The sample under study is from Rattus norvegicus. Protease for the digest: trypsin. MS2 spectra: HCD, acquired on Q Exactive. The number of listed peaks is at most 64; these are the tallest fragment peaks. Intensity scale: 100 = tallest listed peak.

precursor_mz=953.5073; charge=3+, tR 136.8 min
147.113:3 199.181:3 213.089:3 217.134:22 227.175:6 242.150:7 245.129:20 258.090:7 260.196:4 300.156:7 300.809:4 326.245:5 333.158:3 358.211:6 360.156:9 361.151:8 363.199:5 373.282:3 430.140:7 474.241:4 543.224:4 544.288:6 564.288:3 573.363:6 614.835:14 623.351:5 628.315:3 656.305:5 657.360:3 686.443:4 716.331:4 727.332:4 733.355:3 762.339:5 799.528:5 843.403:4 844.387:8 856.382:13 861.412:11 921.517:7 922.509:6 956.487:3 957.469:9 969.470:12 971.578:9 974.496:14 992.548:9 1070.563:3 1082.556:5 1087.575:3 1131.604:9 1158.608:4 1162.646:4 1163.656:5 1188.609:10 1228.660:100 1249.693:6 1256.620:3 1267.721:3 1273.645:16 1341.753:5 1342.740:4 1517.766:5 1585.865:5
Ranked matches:
  LQNSGFDVILADPFIPC[+57.0215]GDLLAEILK: 0.99
Chemical formula: C131H208N30O39S
Calculated mass: 2857.4936 Da
Precursor error: +2.3 ppm
Bonds covered: 17 of 25
Protein: UDP-glucuronosyltransferase (Ugt2b34, D4A132)
Position in protein: 143-168
Protein's organism: Rattus norvegicus
Measured neutral mass: 2857.500 Da
Interpreted peaks: 147.113 = y1 | 260.196 = y2 | 373.282 = y3 | 573.363 = y5 | 686.443 = y6 | 799.528 = y7 | 971.578 = y9 | 1131.604 = y10 | 1228.660 = y11 | 614.835 = y11^2 | 1341.753 = y12 | 1585.865 = y14 | 242.150 = b2 | 762.339 = b7 | 861.412 = b8 | 974.496 = b9 | 1087.575 = b10 | 1158.608 = b11 | 1273.645 = b12 | 1517.766 = b14 | 843.403 = b8-H2O | 844.387 = b8-NH3 | 956.487 = b9-H2O | 957.469 = b9-NH3 | 1070.563 = b10-NH3 | 1256.620 = b12-NH3 | 199.181 = internal IL-CO | 213.089 = internal DP | 217.134 = internal PF-CO | 227.175 = internal IL | 245.129 = internal PF | 258.090 = internal PC[+57.0215] | 300.156 = internal LAD | 326.245 = internal VIL | 358.211 = internal PFI | 360.156 = internal DPF | 430.140 = internal PC[+57.0215]GD | 543.224 = internal PC[+57.0215]GDL | 656.305 = internal PC[+57.0215]GDLL